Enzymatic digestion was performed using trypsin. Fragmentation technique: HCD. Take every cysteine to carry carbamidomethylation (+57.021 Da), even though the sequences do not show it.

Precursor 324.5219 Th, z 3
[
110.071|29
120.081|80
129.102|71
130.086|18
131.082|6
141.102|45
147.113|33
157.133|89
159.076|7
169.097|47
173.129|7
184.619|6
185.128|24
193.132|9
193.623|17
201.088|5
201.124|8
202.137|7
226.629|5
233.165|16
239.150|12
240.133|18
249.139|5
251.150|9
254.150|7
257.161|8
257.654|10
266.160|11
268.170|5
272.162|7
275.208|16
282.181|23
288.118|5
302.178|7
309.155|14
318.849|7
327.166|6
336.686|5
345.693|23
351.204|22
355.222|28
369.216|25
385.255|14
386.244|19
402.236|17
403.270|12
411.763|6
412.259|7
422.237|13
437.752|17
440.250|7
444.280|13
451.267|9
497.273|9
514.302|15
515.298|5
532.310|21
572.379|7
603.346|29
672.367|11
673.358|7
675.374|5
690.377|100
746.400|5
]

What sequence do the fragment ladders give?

Neutral mass 970.544 Da (precursor m/z 324.5219, 3+).

Reading from the C-terminal end, the y series starts at water plus a proton (19.018):
y1 147.113: +128.095 = K
y2 275.208: +128.095 = K
y3 403.270: +128.062 = Q
y4 532.310: +129.040 = E
y5 603.346: +71.036 = A
y6 690.377: +87.031 = S
Going from the last y ion to the whole peptide (MH+): 281.17 = a gap of unknown composition

b-ion series, N-terminus onward, starting at 1.007 (a proton):
b2 169.097: +168.090 = a gap that fits A + P (order open)
b3 282.181: +113.084 = L/I
b4 369.216: +87.035 = S
b5 440.250: +71.034 = A

Sequence with mass gaps: (168.090 Da)LSAEQKK. Any L could be I.

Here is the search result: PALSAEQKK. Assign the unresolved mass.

- PA: calculated 168.090, observed 168.090
Whole peptide: calculated 970.545 Da, measured 970.544.

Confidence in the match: 99%
Assigned peaks: {"y1-H2O": 129.102, "y1-NH3": 130.086, "SA-CO internal": 131.082, "a2": 141.102, "y1": 147.113, "AL-CO internal": 157.133, "SA internal": 159.076, "b2": 169.097, "LS-CO internal": 173.129, "AL internal": 185.128, "y3-NH3(2+)": 193.623, "AE internal": 201.088, "LS internal": 201.124, "y3(2+)": 202.137, "ALS-H2O internal": 254.150, "QK internal": 257.161, "y4-H2O(2+)": 257.654, "ALS internal": 272.162, "y2": 275.208, "b3": 282.181, "SAE internal": 288.118, "y5(2+)": 302.178, "precursor-NH3(3+)": 318.849, "y6-H2O(2+)": 336.686, "y6(2+)": 345.693, "b4-H2O": 351.204, "b4": 369.216, "y3-H2O": 385.255, "y3-NH3": 386.244, "y7(2+)": 402.236, "y3": 403.270, "a5": 412.259, "b5-H2O": 422.237, "y8(2+)": 437.752, "b5": 440.250, "y4-H2O": 514.302, "y4": 532.310, "y5": 603.346, "y6-H2O": 672.367, "y6-NH3": 673.358, "y6": 690.377}